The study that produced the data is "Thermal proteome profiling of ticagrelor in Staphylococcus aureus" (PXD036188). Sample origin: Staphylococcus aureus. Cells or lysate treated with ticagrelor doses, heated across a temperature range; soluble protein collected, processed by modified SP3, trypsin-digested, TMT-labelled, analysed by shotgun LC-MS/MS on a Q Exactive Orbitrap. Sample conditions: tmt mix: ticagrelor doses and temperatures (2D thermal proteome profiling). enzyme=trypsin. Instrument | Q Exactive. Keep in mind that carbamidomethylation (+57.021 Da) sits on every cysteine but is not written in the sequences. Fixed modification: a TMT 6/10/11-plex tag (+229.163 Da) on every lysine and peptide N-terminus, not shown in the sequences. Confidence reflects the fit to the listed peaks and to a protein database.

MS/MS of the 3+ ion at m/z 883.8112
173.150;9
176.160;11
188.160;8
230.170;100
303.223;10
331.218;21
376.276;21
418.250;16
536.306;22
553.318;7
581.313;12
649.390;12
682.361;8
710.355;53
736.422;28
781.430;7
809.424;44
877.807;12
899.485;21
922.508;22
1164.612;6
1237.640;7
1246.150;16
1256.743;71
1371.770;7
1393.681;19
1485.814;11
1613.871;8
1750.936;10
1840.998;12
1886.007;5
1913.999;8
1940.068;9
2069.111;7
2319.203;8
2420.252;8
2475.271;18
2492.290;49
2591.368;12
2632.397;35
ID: TSYEVINQNDKYSLCK
Match probability: 0.99
Formula: C108[13C]12H192N25[15N]3O36S
Mass error: +1.1 ppm
Measured neutral mass: 2648.412 Da
Peak assignments:
230.170,whole tag
303.223,a1
331.218,b1
376.276,y1
418.250,b2
536.306,y2
553.318,a3
581.313,b3
649.390,y3
682.361,a4
710.355,b4
736.422,y4
781.430,a5
809.424,b5
877.807,precursor-18^3+
899.485,y5
922.508,b6
1164.612,b8
1256.743,y6
1371.770,y7
1393.681,b10
1485.814,y8
1613.871,y9
1750.936,b11
1840.998,y11
1886.007,a12
1913.999,b12
1940.068,y12
2069.111,y13
2319.203,y15